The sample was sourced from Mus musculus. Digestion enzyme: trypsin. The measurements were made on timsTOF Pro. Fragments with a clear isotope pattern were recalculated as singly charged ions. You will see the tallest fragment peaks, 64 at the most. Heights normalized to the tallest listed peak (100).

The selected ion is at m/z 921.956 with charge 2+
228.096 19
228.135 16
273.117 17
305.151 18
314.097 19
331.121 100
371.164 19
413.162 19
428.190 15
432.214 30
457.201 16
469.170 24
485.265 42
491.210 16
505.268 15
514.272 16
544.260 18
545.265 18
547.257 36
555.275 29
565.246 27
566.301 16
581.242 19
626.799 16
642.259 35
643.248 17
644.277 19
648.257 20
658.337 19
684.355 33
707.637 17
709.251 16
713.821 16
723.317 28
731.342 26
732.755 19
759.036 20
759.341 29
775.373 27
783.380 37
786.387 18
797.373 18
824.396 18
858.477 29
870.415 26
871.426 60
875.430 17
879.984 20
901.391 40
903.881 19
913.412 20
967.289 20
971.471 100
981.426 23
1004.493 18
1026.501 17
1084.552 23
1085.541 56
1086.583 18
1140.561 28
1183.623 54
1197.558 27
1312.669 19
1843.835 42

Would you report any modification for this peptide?
No modifications to list.

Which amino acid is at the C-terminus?
Lysine, K.

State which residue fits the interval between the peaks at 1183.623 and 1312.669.
The difference is 129.046, which corresponds to glutamate (E), residue mass 129.043.

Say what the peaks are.
971.471,y9
331.121,b3
1183.623,y11
783.380,y7
759.341,b7
555.275,y5
870.415,y8
1084.552,y10
314.097,b3-NH3
1312.669,y12
413.162,b4-NH3
643.248,b6-NH3

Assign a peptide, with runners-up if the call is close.
SQDVTEVITSLDSASYK (99%)